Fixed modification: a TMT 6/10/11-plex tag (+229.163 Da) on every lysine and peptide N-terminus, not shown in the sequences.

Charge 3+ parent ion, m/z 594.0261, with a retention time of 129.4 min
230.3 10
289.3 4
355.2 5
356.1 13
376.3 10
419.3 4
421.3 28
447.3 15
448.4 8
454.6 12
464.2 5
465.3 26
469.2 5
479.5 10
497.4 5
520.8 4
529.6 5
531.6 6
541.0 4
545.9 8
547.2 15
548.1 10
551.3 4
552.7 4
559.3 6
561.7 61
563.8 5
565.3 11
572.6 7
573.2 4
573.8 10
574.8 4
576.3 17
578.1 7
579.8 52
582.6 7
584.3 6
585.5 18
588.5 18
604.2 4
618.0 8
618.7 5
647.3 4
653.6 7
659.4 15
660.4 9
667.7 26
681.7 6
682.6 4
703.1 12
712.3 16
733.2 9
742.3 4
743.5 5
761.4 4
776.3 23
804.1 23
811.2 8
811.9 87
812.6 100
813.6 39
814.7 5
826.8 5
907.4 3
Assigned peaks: 376.3 -> y1, 447.3 -> y2, 907.4 -> y6, 454.6 -> y6(2+), 618.0 -> b9(2+), 667.7 -> b10(2+), 703.1 -> b11(2+), 743.5 -> b5-NH3, 289.3 -> a1, 561.7 -> y8(2+) or b8(2+), 659.4 -> y4 or b4
Candidates, best first:
* STLQTLPEIVAK and a sodium ion in place of a proton (+21.982 Da), position not fixed by the fragments [outside chance]
Precursor neutral mass: 1779.056 Da

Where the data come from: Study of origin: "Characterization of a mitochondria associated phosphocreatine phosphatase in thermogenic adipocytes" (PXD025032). The sample comes from Mus musculus. Protein digestion was performed with trypsin. MS2 spectra: CID, acquired on Orbitrap Fusion Lumos. The fragment scans are low resolution (about ±0.5 m/z).